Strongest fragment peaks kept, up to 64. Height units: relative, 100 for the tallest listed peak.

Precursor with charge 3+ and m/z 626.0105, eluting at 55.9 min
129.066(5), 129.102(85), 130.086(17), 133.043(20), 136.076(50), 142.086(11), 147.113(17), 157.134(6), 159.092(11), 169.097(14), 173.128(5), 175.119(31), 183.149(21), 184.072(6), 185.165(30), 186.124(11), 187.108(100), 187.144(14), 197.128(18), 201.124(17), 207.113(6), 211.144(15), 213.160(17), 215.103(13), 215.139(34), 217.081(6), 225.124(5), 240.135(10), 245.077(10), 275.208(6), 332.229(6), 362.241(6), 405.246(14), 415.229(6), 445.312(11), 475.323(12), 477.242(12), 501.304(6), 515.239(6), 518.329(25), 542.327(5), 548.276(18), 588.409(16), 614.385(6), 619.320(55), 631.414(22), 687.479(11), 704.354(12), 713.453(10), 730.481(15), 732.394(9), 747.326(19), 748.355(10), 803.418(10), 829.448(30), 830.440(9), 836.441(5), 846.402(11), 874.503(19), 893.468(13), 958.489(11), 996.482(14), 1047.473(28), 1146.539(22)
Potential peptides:
1. KPDQYDVGSGVVLLSK[+43.0058]K (0.85)
Formula: C83H138N22O27; Monoisotopic mass: 1875.0102 Da; Precursor mass error: -0.3 ppm; Bond coverage: 8 of 16; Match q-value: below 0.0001; Neutral mass: 1875.010 Da; Order not fixed by the main ion series: K1-D6, G8-G10, S15-K16
Fragment ions: 147.113 (y1) | 405.246 (y3) | 518.329 (y4) | 631.414 (y5) | 730.481 (y6) | 747.326 (b6) | 846.402 (b7) | 1047.473 (b10) | 1146.539 (b11) | 129.102 (y1-H2O) | 130.086 (y1-NH3) | 501.304 (y4-NH3) | 614.385 (y5-NH3) | 713.453 (y6-NH3) | 515.239 (b10-H2O^2) | 136.076 (Imm-Y)

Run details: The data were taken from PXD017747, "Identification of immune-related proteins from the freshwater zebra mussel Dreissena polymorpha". Sample from Dreissena polymorpha. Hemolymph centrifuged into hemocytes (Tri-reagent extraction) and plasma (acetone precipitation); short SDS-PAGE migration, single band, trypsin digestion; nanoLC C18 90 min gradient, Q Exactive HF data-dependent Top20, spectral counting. Protease used: trypsin. Note that the instrument was Q Exactive HF.